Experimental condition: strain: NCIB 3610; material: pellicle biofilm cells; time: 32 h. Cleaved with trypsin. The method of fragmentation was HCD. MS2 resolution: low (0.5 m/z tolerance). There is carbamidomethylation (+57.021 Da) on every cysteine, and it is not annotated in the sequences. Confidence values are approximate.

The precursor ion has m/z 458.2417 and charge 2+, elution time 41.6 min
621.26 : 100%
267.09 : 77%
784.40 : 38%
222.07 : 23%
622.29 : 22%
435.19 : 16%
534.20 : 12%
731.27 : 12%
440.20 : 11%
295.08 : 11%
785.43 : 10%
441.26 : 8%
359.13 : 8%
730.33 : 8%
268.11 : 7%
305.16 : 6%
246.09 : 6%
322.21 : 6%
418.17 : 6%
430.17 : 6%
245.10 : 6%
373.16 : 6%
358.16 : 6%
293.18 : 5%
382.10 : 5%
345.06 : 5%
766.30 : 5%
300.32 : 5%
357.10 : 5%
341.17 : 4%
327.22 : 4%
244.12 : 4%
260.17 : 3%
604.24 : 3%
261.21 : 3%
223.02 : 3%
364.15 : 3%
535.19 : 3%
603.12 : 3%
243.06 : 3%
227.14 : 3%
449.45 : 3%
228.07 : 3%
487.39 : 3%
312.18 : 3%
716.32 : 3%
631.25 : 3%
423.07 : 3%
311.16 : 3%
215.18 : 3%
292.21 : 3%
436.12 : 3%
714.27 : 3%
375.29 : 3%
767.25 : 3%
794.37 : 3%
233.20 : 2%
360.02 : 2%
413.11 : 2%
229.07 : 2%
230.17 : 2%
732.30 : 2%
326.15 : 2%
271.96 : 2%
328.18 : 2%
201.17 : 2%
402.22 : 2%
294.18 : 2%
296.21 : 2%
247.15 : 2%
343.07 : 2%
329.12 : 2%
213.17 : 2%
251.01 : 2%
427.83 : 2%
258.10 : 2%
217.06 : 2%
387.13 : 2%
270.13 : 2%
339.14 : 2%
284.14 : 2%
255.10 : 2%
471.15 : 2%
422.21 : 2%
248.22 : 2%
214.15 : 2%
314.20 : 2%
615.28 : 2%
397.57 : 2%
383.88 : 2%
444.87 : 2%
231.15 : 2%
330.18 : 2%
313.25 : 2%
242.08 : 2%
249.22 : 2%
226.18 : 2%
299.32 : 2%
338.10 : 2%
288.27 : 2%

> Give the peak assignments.
322.21 (y_2); 435.19 (y_3); 534.20 (y_4); 621.26 (y_5); 784.40 (y_6); 295.08 (b_2); 382.10 (b_3); 305.16 (y_2-NH3); 418.17 (y_3-NH3); 364.15 (b_3-H2O); 267.09 (a_2); 436.12 (y_3 iso1); 535.19 (y_4 iso1); 622.29 (y_5 iso1); 785.43 (y_6 iso1)

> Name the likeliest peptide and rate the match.
MYSVLFR
P(correct): 98%

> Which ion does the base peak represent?
Ion: y_5. m/z: 621.26. Corresponds to the last 5 residues (SVLFR), charge 1+.

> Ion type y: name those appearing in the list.
y2, y3, y4, y5 and y6.

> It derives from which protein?
Uncharacterized phosphotransferase YvkC (yvkC, O34796), residues 1 to 7.